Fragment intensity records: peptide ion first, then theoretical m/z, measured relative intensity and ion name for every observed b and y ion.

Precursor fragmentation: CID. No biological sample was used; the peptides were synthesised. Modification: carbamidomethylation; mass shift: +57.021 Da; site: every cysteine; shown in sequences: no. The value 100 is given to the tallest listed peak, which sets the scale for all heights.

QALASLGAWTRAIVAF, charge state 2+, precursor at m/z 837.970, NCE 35
237.12 <1> = y2+
313.19 <2> = b3+
336.19 <9> = y3+
384.22 <3> = b4+
449.28 <2> = y4+
471.26 <1> = b5+
482.27 <1> = y8++
520.31 <2> = y5+
546.30 <1> = y10++
578.32 <8> = b11++
584.34 <5> = b6+
613.84 <55> = b12++
641.36 <5> = b7+
646.36 <2> = y12++
670.38 <59> = b13++
676.41 <11> = y6+
712.40 <5> = b8+
719.91 <100> = b14++
738.42 <2> = y14++
755.43 <37> = b15++
773.94 <1> = y15++
777.46 <12> = y7+
898.48 <2> = b9+
963.54 <11> = y8+
999.53 <4> = b10+
1034.58 <4> = y9+
1091.60 <15> = y10+
1155.63 <6> = b11+
1204.68 <3> = y11+
1226.66 <8> = b12+
1291.72 <4> = y12+
1339.75 <42> = b13+
1362.75 <3> = y13+
1438.82 <3> = b14+
1475.84 <1> = y14+

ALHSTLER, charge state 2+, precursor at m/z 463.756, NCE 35
175.12 <2> = y1+
185.13 <1> = b2+
303.17 <1> = y5++
304.16 <5> = y2+
322.19 <13> = b3+
371.70 <100> = y6++
409.22 <3> = b4+
417.25 <2> = y3+
428.24 <5> = y7++
510.27 <1> = b5+
518.29 <6> = y4+
605.33 <28> = y5+
623.35 <1> = b6+
742.38 <9> = y6+
752.39 <3> = b7+

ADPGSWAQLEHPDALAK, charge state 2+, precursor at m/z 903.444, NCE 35
284.12 <1> = b3+
331.23 <1> = y3+
341.15 <1> = b4+
402.27 <2> = y4+
428.18 <1> = b5+
497.27 <1> = y9++
517.30 <1> = y5+
561.30 <1> = y10++
614.26 <10> = b6+
614.35 <10> = y6+
645.30 <1> = b12++
685.29 <2> = b7+
689.86 <1> = y12++
702.81 <1> = b13++
733.38 <3> = y13++
738.33 <1> = b14++
751.41 <6> = y7+
794.87 <1> = b15++
810.41 <100> = y15++
813.35 <3> = b8+
830.39 <2> = b16++
867.93 <1> = y16++
880.45 <5> = y8+
926.44 <2> = b9+
993.54 <4> = y9+
1055.48 <4> = b10+
1121.59 <3> = y10+
1192.54 <10> = b11+
1192.63 <10> = y11+
1289.59 <1> = b12+
1378.71 <2> = y12+
1404.62 <2> = b13+
1465.74 <1> = y13+
1475.66 <1> = b14+
1522.76 <1> = y14+
1588.74 <1> = b15+
1619.82 <1> = y15+
1659.78 <1> = b16+

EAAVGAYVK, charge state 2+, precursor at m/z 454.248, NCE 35
147.11 <3> = y1+
201.09 <2> = b2+
246.18 <3> = y2+
269.16 <1> = y5++
272.12 <1> = b3+
318.69 <2> = y6++
354.21 <17> = y7++
371.19 <2> = b4+
389.73 <1> = y8++
409.24 <12> = y3+
428.21 <1> = b5+
480.28 <4> = y4+
499.25 <1> = b6+
537.30 <100> = y5+
636.37 <9> = y6+
662.31 <1> = b7+
707.41 <5> = y7+
761.38 <1> = b8+
778.45 <1> = y8+

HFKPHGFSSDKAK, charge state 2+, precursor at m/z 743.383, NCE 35
218.15 <1> = y2+
285.13 <56> = b2+
346.24 <11> = y3+
413.23 <16> = b3+
420.22 <1> = y8++
426.22 <1> = b7++
461.27 <2> = y4+
469.74 <1> = b8++
510.28 <1> = b4+
513.25 <1> = b9++
537.27 <3> = y10++
548.30 <4> = y5+
570.76 <3> = b10++
601.32 <10> = y11++
634.81 <33> = b11++
635.34 <33> = y6+
647.34 <9> = b5+
670.33 <34> = b12++
704.36 <4> = b6+
782.40 <3> = y7+
839.43 <11> = y8+
851.43 <4> = b7+
938.46 <3> = b8+
976.48 <11> = y9+
1025.50 <1> = b9+
1073.54 <100> = y10+
1140.52 <21> = b10+
1201.63 <32> = y11+
1268.62 <5> = b11+
1339.65 <1> = b12+
1348.70 <3> = y12+

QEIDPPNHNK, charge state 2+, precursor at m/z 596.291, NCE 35
258.11 <8> = b2+
261.16 <4> = y2+
305.16 <1> = y5++
353.69 <49> = y6++
371.19 <3> = b3+
398.21 <2> = y3+
411.20 <4> = y7++
466.22 <3> = b8++
486.22 <41> = b4+
512.26 <4> = y4+
532.26 <4> = y9++
583.27 <6> = b5+
609.31 <7> = y5+
680.33 <1> = b6+
706.36 <100> = y6+
794.37 <1> = b7+
821.39 <7> = y7+
931.43 <3> = b8+
934.47 <7> = y8+
1045.47 <3> = b9+
1063.52 <2> = y9+

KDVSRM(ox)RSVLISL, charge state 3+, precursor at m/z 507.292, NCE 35
172.10 <1> = b3++
219.13 <17> = y2+
244.13 <1> = b2+
332.22 <1> = y3+
343.20 <1> = b3+
367.19 <1> = b6++
394.26 <1> = y7++
430.23 <1> = b4+
445.24 <5> = b7++
445.30 <5> = y4+
488.75 <19> = b8++
538.29 <1> = b9++
545.82 <1> = y9++
586.33 <10> = b5+
589.34 <3> = y10++
594.83 <15> = b10++
631.40 <3> = y6+
638.87 <12> = y11++
651.37 <100> = b11++
694.89 <77> = b12++
696.39 <48> = y12++
733.37 <1> = b6+
787.50 <1> = y7+
889.47 <1> = b7+
1177.67 <1> = y10+
1188.65 <1> = b10+

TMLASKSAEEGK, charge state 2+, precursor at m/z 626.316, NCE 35
204.13 <16> = y2+
233.10 <33> = b2+
310.65 <1> = y6++
333.18 <17> = y3+
346.18 <24> = b3+
360.19 <1> = b7++
374.70 <1> = y7++
395.71 <1> = b8++
417.22 <12> = b4+
418.21 <10> = y8++
453.73 <15> = y9++
460.23 <1> = b9++
462.22 <8> = y4+
504.25 <5> = b5+
510.27 <100> = y10++
533.26 <15> = y5+
553.26 <2> = b11++
575.79 <17> = y11++
620.29 <32> = y6+
632.34 <6> = b6+
719.38 <7> = b7+
748.38 <29> = y7+
790.41 <3> = b8+
835.42 <84> = y8+
906.45 <83> = y9+
919.46 <21> = b9+
1019.54 <58> = y10+
1048.50 <25> = b10+
1105.52 <5> = b11+
1150.58 <1> = y11+

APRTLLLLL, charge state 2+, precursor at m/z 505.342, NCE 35
169.10 <1> = b2+
245.19 <10> = y2+
325.20 <1> = b3+
326.71 <1> = b6++
358.27 <2> = y3+
383.25 <13> = b7++
421.30 <1> = y7++
426.25 <24> = b4+
439.79 <100> = b8++
471.35 <1> = y4+
539.33 <1> = b5+
584.44 <1> = y5+
652.41 <6> = b6+
685.49 <1> = y6+
765.50 <36> = b7+
841.59 <1> = y7+
878.58 <7> = b8+
938.64 <1> = y8+

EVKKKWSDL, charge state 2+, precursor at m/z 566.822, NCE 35
229.12 <2> = b2+
243.16 <1> = b4++
247.13 <3> = y2+
324.67 <1> = y5++
334.16 <2> = y3+
357.21 <1> = b3+
388.72 <3> = y6++
400.24 <1> = b6++
443.76 <7> = b7++
452.77 <32> = y7++
485.31 <3> = b4+
501.27 <100> = b8++
502.30 <44> = y8++
520.24 <8> = y4+
613.40 <4> = b5+
648.34 <18> = y5+
776.43 <23> = y6+
799.48 <3> = b6+
886.51 <2> = b7+
904.53 <9> = y7+
1001.54 <1> = b8+
1003.59 <1> = y8+